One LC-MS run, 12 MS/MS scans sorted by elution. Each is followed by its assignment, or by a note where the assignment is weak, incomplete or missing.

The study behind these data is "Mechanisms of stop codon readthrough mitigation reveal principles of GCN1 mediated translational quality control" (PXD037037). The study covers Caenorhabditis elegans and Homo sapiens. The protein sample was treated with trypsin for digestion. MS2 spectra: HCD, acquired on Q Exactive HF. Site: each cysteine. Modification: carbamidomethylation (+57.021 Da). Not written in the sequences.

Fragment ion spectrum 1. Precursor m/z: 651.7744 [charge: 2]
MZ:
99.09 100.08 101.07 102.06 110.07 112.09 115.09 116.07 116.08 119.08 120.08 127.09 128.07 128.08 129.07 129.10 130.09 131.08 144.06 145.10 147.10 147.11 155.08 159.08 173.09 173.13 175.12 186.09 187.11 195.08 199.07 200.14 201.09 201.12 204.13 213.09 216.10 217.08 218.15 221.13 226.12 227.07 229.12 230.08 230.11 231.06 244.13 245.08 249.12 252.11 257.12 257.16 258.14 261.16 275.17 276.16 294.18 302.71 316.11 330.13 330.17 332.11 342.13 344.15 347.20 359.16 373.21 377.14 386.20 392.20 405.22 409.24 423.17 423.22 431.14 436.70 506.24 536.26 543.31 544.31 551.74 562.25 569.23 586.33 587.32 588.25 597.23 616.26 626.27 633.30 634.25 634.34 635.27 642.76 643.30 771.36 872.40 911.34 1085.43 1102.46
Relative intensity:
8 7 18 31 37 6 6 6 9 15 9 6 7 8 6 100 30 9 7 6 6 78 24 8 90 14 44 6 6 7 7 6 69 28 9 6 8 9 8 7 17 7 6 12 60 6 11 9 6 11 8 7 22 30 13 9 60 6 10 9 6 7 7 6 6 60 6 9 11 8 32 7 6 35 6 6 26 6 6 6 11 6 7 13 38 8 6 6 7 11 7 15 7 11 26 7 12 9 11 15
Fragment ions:
147.11: y1 +K
261.16: y2 +N
392.20: y3 +M
506.24: y4 +N
643.30: y5 +H
771.36: y6 +Q
872.40: y7 +T
436.70: y7^2+
1102.46: y9 +DD
551.74: y9^2+
616.26: y10^2+ +E
201.09: b2 +AE
316.11: b3 +D
431.14: b4 +D
911.34: b8
129.10: y1-H2O
130.09: y1-NH3
244.13: y2-NH3
626.27: y5-NH3
1085.43: y9-NH3
173.09: a2
642.76: parent-H2O^2+
332.11: internal DDT
101.07: Q immonium
102.06: E immonium
110.07: H immonium
Interpretation: AEDDTQHNMNK
Match confidence: 0.99
Also possible: -

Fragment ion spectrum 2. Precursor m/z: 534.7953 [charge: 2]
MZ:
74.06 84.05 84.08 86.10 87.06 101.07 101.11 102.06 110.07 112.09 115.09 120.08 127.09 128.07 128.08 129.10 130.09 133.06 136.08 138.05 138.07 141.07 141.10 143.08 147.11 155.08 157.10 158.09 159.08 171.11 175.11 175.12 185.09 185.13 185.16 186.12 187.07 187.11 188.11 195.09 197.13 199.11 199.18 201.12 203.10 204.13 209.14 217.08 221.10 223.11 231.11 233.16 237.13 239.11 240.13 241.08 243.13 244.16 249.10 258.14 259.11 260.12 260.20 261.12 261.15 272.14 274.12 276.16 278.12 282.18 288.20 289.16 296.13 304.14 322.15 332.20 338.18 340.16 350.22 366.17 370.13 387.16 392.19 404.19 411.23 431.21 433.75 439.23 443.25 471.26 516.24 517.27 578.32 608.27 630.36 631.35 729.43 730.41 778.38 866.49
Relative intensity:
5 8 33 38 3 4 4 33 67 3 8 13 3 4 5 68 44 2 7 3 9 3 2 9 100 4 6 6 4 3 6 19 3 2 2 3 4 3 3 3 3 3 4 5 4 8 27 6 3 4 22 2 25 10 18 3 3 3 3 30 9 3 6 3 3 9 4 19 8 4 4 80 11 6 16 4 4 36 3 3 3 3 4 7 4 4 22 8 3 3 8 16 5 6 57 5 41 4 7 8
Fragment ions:
175.12: y1 +R
289.16: y2 +N
404.19: y3 +D
517.27: y4 +I
630.36: y5 +L
729.43: y6 +V
866.49: y7 +H
433.75: y7^2+
203.10: b2 +TT
340.16: b3 +H
439.23: b4 +V
158.09: y1-NH3
272.14: y2-NH3
387.16: y3-NH3
185.09: b2-H2O
322.15: b3-H2O
74.06: a1
175.11: a2
411.23: a4
350.22: internal HVL
86.10: L/I immonium
87.06: N immonium
110.07: H immonium
112.09: R-NH3 immonium
Interpretation: TTHVLIDNR
Match confidence: 0.99
Also possible: -

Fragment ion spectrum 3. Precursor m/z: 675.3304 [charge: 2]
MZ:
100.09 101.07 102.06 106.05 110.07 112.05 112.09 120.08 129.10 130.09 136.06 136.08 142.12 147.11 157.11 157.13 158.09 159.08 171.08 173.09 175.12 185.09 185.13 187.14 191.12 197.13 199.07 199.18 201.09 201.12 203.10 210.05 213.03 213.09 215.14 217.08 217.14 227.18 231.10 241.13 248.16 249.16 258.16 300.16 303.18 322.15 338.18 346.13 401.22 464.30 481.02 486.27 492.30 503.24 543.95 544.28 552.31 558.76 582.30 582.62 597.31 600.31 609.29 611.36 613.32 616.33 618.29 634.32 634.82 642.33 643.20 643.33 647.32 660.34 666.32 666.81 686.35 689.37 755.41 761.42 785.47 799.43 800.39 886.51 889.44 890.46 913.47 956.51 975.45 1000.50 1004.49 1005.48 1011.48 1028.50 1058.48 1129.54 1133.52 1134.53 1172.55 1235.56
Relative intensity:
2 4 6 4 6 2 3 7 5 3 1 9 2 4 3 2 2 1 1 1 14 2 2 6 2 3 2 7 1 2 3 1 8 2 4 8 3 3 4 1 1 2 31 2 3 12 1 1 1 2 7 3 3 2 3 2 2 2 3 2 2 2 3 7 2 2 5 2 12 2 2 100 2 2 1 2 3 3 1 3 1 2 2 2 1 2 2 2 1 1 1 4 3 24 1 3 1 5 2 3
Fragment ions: none
Interpretation: unidentified

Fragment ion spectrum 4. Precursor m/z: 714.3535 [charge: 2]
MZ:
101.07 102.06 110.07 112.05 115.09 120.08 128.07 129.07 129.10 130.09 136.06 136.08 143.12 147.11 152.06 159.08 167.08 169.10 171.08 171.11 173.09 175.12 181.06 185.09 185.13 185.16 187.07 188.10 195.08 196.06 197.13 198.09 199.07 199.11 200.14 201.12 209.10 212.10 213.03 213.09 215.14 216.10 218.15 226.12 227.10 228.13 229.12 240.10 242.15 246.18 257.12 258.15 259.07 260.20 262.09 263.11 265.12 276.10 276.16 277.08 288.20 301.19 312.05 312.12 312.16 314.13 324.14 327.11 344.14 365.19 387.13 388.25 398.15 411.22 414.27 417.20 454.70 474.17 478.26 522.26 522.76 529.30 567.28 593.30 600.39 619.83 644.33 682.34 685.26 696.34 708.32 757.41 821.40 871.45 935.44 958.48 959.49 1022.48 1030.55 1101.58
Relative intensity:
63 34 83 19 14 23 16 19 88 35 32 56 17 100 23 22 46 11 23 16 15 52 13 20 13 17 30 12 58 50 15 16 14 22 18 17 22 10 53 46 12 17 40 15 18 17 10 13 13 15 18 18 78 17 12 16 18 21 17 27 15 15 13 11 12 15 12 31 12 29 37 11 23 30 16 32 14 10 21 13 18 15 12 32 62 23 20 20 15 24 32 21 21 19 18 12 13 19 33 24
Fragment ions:
147.11: y1 +K
260.20: y2 +L
388.25: y3 +Q
1030.55: y9
1101.58: y10 +A
619.83: y11^2+ +H
327.11: b2 +[Acetyl]-M[Oxidation]H
398.15: b3 +A
685.26: b6 +SEA
129.10: y1-H2O
130.09: y1-NH3
263.11: b2-CH4SO
101.07: Q immonium
102.06: E immonium
110.07: H immonium
Interpretation: [Acetyl]-M[Oxidation]HASEAVQQQLK
Match confidence: 0.99
Also possible: -

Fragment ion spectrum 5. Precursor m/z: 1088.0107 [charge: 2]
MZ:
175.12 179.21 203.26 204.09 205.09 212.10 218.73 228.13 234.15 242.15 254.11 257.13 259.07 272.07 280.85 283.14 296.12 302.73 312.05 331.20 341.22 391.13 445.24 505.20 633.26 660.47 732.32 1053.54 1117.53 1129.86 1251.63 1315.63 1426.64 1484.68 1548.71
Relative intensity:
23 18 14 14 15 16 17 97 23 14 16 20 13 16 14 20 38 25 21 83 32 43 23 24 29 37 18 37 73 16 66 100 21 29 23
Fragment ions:
234.15: y2 +SK
331.20: y3 +P
445.24: y4 +N
1117.53: y10
1315.63: y12 +PT
228.13: b2 +VQ
341.22: b3 +L
732.32: b6 +EM[Oxidation]D
1053.54: y10-CH4SO
1251.63: y12-CH4SO
212.10: internal NP
242.15: internal QL
257.13: internal QQ
391.13: internal M[Oxidation]DQ
Interpretation: VQLEM[Oxidation]DQPTPQQM[Oxidation]ATNPSK
Match confidence: 0.90
Also possible: -

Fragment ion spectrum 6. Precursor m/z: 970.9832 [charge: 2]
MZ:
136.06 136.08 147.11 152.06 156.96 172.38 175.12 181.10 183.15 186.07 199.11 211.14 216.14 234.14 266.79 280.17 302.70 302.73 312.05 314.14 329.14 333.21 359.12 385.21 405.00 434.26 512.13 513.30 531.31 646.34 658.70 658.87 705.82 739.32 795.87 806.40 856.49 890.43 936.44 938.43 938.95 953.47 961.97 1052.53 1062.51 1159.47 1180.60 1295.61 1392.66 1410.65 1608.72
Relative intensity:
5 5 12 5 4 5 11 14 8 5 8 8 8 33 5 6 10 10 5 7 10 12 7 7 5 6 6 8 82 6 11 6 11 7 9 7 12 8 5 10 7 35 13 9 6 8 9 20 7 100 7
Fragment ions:
147.11: y1 +K
234.14: y2 +S
333.21: y3 +V
434.26: y4 +T
531.31: y5 +P
646.34: y6 +D
211.14: b2 +LP
953.47: b8
1052.53: b9 +V
1180.60: b10 +Q
1295.61: b11 +D
1410.65: b12 +D
705.82: b12^2+
216.14: y2-H2O
513.30: y5-H2O
936.44: b8-NH3
795.87: b14-H2O^2+
183.15: a2
961.97: parent-H2O^2+
181.10: internal PT-H2O
199.11: internal PT
314.14: internal DPT
359.12: internal NED
385.21: internal PTVS
Interpretation: LPERVNEDVQDDPTVSK
Match confidence: 0.99
Also possible: -

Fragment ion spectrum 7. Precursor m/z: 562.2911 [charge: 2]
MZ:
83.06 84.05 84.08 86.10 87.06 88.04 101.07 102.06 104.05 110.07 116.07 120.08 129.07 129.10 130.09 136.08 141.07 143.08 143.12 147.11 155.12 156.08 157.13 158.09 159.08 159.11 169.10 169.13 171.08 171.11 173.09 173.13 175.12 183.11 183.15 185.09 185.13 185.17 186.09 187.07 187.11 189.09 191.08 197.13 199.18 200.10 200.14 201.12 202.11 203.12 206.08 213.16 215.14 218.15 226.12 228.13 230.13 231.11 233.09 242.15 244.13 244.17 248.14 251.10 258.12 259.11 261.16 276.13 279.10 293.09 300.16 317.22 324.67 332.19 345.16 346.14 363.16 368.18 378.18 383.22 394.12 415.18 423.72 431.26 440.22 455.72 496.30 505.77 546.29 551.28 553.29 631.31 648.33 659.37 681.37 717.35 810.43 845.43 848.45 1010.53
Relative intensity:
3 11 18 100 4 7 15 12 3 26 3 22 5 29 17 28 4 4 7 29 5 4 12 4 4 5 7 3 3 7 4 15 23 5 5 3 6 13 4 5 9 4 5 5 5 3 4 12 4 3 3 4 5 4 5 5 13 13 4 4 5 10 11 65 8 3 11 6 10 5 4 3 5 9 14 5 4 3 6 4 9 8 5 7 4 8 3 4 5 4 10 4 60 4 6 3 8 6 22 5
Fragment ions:
175.12: y1 +R
551.28: y5
648.33: y6 +P
324.67: y6^2+
848.45: y8 +SI
276.13: b2 +QF
363.16: b3 +S
158.09: y1-NH3
631.31: y6-NH3
258.12: b2-H2O
259.11: b2-NH3
345.16: b3-H2O
346.14: b3-NH3
101.07: a1
248.14: a2
553.29: parent-H2O^2+
84.05: Q-NH3 immonium
86.10: L/I immonium
120.08: F immonium
Interpretation: QFSIPTSSTR
Match confidence: 0.99
Also possible: -

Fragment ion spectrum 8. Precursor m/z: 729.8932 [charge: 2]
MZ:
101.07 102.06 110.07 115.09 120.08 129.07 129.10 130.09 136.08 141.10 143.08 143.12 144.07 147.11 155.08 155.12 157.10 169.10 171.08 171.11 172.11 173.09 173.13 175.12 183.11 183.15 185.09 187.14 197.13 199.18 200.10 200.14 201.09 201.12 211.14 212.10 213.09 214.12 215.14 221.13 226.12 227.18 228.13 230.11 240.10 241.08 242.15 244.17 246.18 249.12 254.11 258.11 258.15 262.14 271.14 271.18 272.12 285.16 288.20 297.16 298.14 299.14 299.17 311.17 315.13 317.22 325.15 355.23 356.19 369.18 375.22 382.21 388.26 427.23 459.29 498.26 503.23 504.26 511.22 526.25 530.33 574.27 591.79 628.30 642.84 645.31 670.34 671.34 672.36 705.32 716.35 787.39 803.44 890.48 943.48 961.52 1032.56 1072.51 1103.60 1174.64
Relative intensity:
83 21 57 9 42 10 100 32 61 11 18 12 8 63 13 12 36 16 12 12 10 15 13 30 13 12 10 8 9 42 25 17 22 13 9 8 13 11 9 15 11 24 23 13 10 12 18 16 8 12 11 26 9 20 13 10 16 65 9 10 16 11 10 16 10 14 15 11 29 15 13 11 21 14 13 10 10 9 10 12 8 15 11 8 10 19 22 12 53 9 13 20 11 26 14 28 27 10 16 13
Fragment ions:
147.11: y1 +K
246.18: y2 +V
317.22: y3 +A
388.26: y4 +A
459.29: y5 +A
530.33: y6 +A
803.44: y8 +CL
890.48: y9 +S
961.52: y10 +A
1032.56: y11 +A
1103.60: y12 +A
1174.64: y13 +A
157.10: b2 +GV
285.16: b3 +Q
356.19: b4 +A
427.23: b5 +A
498.26: b6 +A
130.09: y1-NH3
642.84: y14-H2O^2+
129.10: a2
212.10: internal AAS-H2O
214.12: internal AAA
230.11: internal AAS
242.15: internal AAV
271.14: internal QAA
299.17: internal VQA
101.07: Q immonium
Interpretation: GVQAAAASCLAAAAVK
Match confidence: 0.99
Also possible: -

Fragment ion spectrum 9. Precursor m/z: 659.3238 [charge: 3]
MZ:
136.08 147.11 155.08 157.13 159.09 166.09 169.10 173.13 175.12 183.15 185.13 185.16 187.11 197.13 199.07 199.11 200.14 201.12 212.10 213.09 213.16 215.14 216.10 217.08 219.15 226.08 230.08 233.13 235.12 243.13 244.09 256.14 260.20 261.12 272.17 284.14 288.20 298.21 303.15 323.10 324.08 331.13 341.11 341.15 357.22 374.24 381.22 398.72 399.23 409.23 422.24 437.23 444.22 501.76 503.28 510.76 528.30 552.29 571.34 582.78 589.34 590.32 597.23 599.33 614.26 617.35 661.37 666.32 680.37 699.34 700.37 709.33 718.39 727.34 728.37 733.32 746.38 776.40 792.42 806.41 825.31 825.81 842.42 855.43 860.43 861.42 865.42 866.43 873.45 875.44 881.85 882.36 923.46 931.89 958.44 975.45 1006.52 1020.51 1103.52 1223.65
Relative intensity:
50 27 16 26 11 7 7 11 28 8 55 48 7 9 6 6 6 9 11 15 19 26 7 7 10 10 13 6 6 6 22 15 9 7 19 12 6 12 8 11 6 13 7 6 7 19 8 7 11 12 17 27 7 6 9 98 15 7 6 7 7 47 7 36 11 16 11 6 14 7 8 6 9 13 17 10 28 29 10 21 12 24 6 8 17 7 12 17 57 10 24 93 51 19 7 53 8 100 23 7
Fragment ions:
147.11: y1 +K
260.20: y2 +I
374.24: y3 +N
503.28: y4 +E
590.32: y5 +S
776.40: y6 +W
873.45: y7 +P
437.23: y7^2+
243.13: b2 +EI
399.23: b3 +R
617.35: b5 +FA
746.38: b6 +E
860.43: b7 +N
975.45: b8 +D
1103.52: b9 +Q
357.22: y3-NH3
855.43: y7-H2O
381.22: b3-H2O
528.30: b4-H2O
599.33: b5-H2O
728.37: b6-H2O
842.42: b7-H2O
958.44: b8-NH3
215.14: a2
589.34: a5
718.39: a6
331.13: internal SEN
341.15: internal DQP
614.26: internal PWSEN
727.34: internal PWSENI
159.09: W immonium
Interpretation: EIRFAENDQPWSENIK
Match confidence: 0.99
Also possible: -

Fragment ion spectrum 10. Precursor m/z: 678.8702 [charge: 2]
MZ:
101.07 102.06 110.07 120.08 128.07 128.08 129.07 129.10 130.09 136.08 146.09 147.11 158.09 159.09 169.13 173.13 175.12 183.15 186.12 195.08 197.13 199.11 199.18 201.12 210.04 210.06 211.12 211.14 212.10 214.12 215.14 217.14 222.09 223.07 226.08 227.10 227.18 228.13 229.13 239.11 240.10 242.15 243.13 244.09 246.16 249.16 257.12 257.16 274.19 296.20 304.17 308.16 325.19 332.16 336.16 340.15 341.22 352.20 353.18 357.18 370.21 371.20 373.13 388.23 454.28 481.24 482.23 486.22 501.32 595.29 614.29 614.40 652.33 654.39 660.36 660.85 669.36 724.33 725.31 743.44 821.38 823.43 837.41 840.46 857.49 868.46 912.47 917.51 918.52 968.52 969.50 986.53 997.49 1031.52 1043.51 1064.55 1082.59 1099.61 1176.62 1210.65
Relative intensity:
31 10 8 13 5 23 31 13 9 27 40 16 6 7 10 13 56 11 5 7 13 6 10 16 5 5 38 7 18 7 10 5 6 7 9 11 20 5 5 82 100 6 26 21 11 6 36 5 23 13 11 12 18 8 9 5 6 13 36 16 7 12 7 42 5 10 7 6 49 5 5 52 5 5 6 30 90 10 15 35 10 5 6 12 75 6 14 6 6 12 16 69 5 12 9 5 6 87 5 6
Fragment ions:
175.12: y1 +R
274.19: y2 +V
388.23: y3 +N
501.32: y4 +L
614.40: y5 +L
743.44: y6 +E
857.49: y7 +N
986.53: y8 +E
1099.61: y9 +L
257.12: b2 +QQ
370.21: b3 +L
158.09: y1-NH3
257.16: y2-NH3
371.20: y3-NH3
840.46: y7-NH3
968.52: y8-H2O
969.50: y8-NH3
1082.59: y9-NH3
1210.65: y10-NH3
239.11: b2-H2O
240.10: b2-NH3
352.20: b3-H2O
353.18: b3-NH3
481.24: b4-H2O
482.23: b4-NH3
595.29: b5-H2O
724.33: b6-H2O
725.31: b6-NH3
837.41: b7-H2O
101.07: a1
229.13: a2
669.36: parent-H2O^2+
186.12: internal NV-CO
199.18: internal LL-CO
214.12: internal NV
215.14: internal LE-CO
226.08: internal EN-H2O
227.18: internal LL
228.13: internal LN
242.15: internal QL
243.13: internal LE
244.09: internal EN
341.22: internal LLN
357.18: internal LEN
373.13: internal ENE
486.22: internal LENE
102.06: E immonium
Interpretation: QQLENELLNVR via the M+1 peak
Match confidence: 0.90
Also possible: -

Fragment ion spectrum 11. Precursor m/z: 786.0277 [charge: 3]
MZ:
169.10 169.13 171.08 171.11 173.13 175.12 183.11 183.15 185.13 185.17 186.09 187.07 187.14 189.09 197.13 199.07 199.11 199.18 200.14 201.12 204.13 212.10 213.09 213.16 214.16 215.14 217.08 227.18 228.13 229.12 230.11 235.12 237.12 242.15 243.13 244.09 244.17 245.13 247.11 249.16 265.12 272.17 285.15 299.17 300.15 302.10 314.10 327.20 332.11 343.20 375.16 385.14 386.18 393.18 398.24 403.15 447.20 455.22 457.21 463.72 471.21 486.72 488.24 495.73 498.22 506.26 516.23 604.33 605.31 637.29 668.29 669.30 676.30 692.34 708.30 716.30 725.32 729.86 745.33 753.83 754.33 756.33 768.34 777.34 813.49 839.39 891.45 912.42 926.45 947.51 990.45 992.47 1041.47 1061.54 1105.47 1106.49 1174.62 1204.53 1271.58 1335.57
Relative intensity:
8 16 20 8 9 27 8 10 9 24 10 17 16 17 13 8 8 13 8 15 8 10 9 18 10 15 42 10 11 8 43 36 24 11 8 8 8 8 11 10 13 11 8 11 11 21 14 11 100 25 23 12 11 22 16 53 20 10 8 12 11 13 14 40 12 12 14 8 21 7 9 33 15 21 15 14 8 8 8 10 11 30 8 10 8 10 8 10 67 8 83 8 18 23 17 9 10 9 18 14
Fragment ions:
175.12: y1 +R
669.30: y5
756.33: y6 +S
447.20: y7^2+ +H
990.45: y8 +P
495.73: y8^2+
1105.47: y9 +D
1204.53: y10 +V
1335.57: y11 +M
668.29: y11^2+
839.39: y14^2+ +TQI
217.08: b2 +TD
332.11: b3 +D
403.15: b4 +A
516.23: b5 +L
605.31: y5-CH4SO
692.34: y6-CH4SO
926.45: y8-CH4SO
463.72: y8-CH4SO^2+
486.72: y8-H2O^2+
1271.58: y11-CH4SO
199.07: b2-H2O
314.10: b3-H2O
385.14: b4-H2O
498.22: b5-H2O
189.09: a2
488.24: a5
300.15: internal DAL
302.10: internal DDA
343.20: internal TQI
393.18: internal YTQ
506.26: internal LYTQ
Interpretation: TDDALYTQIMVDPHSPSM[Oxidation]YR
Match confidence: 0.99
Also possible: -

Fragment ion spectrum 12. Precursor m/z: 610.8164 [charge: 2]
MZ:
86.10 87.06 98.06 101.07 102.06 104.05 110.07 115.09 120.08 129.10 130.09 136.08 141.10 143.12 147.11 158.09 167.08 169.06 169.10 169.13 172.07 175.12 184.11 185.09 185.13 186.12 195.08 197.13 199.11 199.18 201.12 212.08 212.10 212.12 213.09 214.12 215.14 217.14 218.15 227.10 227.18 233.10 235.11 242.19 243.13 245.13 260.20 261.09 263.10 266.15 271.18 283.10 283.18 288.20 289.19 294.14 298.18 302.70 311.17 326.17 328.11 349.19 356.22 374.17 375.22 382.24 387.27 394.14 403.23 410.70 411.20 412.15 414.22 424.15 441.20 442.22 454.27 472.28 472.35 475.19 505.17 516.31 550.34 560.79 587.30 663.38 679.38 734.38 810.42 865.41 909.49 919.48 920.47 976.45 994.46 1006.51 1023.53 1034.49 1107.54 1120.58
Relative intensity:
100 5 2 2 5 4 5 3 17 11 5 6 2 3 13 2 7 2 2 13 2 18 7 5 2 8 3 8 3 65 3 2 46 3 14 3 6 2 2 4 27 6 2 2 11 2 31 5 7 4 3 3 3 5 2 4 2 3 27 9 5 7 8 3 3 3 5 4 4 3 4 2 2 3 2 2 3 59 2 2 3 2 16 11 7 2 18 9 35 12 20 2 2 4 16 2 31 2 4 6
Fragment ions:
147.11: y1 +K
260.20: y2 +L
375.22: y3 +D
472.28: y4 +P
587.30: y5 +D
734.38: y6 +F
865.41: y7 +M
994.46: y8 +E
1107.54: y9 +L
227.18: b2 +IL
356.22: b3 +E
129.10: y1-H2O
130.09: y1-NH3
242.19: y2-H2O
454.27: y4-H2O
976.45: y8-H2O
199.18: a2
185.09: internal DP-CO
213.09: internal DP
215.14: internal LE-CO
233.10: internal EM-CO
235.11: internal FD-CO
243.13: internal LE
261.09: internal EM
263.10: internal FD
326.17: internal PDL
328.11: internal DPD
374.17: internal LEM
394.14: internal MFD
441.20: internal DPDL
86.10: L/I immonium
102.06: E immonium
104.05: M immonium
120.08: F immonium
Interpretation: ILEMFDPDLK
Match confidence: 0.99
Also possible: -
Probable co-eluting peptide: VPNVMEYVIR (2+), giving y1 175.12, b2 197.13, y2 288.20, b3 311.17, y3 387.27, y4 550.34, y5 679.38, y6 810.42, y7 909.49, y8 1023.53, y9 1120.58